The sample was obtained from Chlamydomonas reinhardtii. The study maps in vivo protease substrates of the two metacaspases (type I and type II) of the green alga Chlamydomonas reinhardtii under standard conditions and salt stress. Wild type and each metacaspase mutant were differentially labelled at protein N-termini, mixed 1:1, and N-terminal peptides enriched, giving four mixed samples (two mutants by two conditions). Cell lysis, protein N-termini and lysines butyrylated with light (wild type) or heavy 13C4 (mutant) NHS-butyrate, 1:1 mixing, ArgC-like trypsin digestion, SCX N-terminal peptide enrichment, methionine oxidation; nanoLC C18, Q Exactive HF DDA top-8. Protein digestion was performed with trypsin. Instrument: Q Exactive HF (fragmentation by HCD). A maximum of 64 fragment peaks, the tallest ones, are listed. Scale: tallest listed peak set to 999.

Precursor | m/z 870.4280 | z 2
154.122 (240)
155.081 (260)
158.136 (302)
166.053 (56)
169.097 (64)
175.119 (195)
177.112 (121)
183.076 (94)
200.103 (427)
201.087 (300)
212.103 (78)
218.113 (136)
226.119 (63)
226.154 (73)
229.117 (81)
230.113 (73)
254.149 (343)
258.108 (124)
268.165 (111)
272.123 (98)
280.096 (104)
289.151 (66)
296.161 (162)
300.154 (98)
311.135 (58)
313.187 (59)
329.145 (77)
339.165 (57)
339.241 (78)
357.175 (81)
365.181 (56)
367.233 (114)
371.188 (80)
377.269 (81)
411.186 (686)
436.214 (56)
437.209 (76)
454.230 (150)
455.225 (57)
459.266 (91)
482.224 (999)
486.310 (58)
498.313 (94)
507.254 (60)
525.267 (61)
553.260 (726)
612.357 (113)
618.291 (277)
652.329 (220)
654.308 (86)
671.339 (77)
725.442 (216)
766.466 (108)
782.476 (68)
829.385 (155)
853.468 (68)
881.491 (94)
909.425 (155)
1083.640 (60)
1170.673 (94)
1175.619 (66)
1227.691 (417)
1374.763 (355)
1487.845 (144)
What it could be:
1. (-17.03)-QAIDAAVQELTQAEAQA (0.99)
Chemical formula: C73H118N20O29; Calculated monoisotopic mass: 1738.8374 Da; Error: +2.3 ppm; Explained intensity: 50%; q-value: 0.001; Neutral mass: 1738.841 Da; Order not shown by the fragments: Q1-A2, Q8-E9, L10-E14, Q16-A17
Peak identities: 155.081: a2, 183.076: b2, 200.103: y2-H2O, 201.087: y2-NH3, 218.113: y2, 258.108: int DAA, 268.165: a3, 272.123: y3-NH3, 289.151: y3, 296.161: b3, 300.154: int AID, 311.135: int QAE-H2O, 329.145: int QAE, 339.165: int VQE-H2O, 357.175: int VQE, 411.186: b4, 454.230: a5, 482.224: b5, 525.267: a6, 553.260: b6, 652.329: b7, 909.425: b9